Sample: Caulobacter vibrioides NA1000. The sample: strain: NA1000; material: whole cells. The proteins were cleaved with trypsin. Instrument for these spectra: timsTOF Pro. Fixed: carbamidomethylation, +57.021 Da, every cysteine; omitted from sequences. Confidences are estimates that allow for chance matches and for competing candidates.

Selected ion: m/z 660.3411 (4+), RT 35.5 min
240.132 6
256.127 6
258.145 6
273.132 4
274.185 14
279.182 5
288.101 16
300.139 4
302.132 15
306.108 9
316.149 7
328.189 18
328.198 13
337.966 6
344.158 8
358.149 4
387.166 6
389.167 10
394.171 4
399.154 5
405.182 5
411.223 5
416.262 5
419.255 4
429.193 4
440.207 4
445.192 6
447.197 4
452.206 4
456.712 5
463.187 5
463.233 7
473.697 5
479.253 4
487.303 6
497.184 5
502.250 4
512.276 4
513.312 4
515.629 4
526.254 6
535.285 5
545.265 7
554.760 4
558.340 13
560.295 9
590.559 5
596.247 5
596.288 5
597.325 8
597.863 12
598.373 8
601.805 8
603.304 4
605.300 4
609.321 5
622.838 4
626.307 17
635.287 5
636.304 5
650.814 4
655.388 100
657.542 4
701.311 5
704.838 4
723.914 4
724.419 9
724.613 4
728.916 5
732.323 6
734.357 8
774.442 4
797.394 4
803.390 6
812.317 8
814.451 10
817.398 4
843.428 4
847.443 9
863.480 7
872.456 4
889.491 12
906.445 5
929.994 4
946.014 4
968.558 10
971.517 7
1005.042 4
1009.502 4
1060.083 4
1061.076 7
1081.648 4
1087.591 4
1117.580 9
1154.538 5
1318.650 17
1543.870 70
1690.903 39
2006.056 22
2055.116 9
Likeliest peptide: MSSVDIDTVM(+15.99)PHDLINAKPAAAAVR (near certain)
Mods: oxidation on M10
Explained intensity: 53%
Peak assignments:
| m/z | ion |
|---|---|
| 274.185 | y2 +VR |
| 416.262 | y4 +AA |
| 487.303 | y5 +A |
| 558.340 | y6 +A |
| 655.388 | y7 +P |
| 328.198 | y7^2 |
| 968.558 | y10 +NAK |
| 1081.648 | y11 +I |
| 597.863 | y12^2 +L |
| 723.914 | y14^2 +HD |
| 1543.870 | y15 +P |
| 1690.903 | y16 +M(+15.99) |
| 597.325 | y17^3 +V |
| 946.014 | y18^2 +T |
| 2006.056 | y19 +D |
| 1060.083 | y20^2 +I |
| 1117.580 | y21^2 +D |
| 306.108 | b3 +MSS |
| 405.182 | b4 +V |
| 419.255 | y9-17^2 |
| 288.101 | b3-18 |
| 387.166 | b4-18 |
| 302.132 | int SVD |
| 316.149 | int DTV |
| 328.189 | int VDI |
| 389.167 | int SSVD |
| 445.192 | int DIDT |
| 463.187 | int DTVM(+15.99) |
| 463.233 | int PHDL |
| 497.184 | int M(+15.99)PHD |